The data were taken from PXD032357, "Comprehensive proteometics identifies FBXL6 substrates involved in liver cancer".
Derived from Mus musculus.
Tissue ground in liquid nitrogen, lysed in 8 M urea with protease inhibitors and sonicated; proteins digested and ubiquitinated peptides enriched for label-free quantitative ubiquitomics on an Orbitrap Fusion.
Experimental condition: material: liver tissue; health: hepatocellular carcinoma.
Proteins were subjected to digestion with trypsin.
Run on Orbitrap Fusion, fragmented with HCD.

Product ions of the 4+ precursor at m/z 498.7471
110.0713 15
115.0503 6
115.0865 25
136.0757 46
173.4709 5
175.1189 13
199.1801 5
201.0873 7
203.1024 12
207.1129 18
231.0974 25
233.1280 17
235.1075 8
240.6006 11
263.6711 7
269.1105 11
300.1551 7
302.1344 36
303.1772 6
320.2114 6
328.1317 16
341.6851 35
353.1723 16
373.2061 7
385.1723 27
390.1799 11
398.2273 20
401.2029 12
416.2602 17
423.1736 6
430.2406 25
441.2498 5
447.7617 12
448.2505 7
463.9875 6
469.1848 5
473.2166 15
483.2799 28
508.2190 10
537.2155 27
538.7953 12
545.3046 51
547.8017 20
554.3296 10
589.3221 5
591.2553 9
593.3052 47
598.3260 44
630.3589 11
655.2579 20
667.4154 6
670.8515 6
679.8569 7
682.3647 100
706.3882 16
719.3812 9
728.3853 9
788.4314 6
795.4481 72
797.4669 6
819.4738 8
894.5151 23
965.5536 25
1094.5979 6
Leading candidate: M[+15.9949]K[+114.0429]M[+15.9949]PYTEAVIHEIQR, confident, 99%
Chemical formula: C85H138N24O27S2
Matched intensity: 66%
Bond coverage: 13 of 14
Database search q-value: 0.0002
Fragment annotation:
110.0713 15 Imm-H
115.0503 6 unassigned
115.0865 25 unassigned
136.0757 46 Imm-Y
173.4709 5 unassigned
175.1189 13 y1
199.1801 5 unassigned
201.0873 7 internal EA
203.1024 12 internal TE-CO
207.1129 18 unassigned
231.0974 25 internal TE
233.1280 17 unassigned
235.1075 8 unassigned
240.6006 11 unassigned
263.6711 7 unassigned
269.1105 11 b3^2
300.1551 7 internal EAV
302.1344 36 internal TEA
303.1772 6 y2
320.2114 6 unassigned
328.1317 16 unassigned
341.6851 35 y5^2
353.1723 16 unassigned
373.2061 7 unassigned
385.1723 27 unassigned
390.1799 11 b2
398.2273 20 y6^2
401.2029 12 internal TEAV
416.2602 17 y3
423.1736 6 unassigned
430.2406 25 unassigned
441.2498 5 unassigned
447.7617 12 y7^2
448.2505 7 unassigned
463.9875 6 unassigned
469.1848 5 unassigned
473.2166 15 b3-CH4SO
483.2799 28 y8^2
508.2190 10 unassigned
537.2155 27 b3
538.7953 12 y9-H2O^2
545.3046 51 y4
547.8017 20 y9^2
554.3296 10 unassigned
589.3221 5 y10-H2O^2
591.2553 9 unassigned
593.3052 47 unassigned
598.3260 44 y10^2
630.3589 11 unassigned
655.2579 20 unassigned
667.4154 6 unassigned
670.8515 6 y11-H2O^2
679.8569 7 y11^2
682.3647 100 y5
706.3882 16 unassigned
719.3812 9 y12-H2O^2
728.3853 9 y12^2
788.4314 6 unassigned
795.4481 72 y6
797.4669 6 unassigned
819.4738 8 unassigned
894.5151 23 y7
965.5536 25 y8
1094.5979 6 y9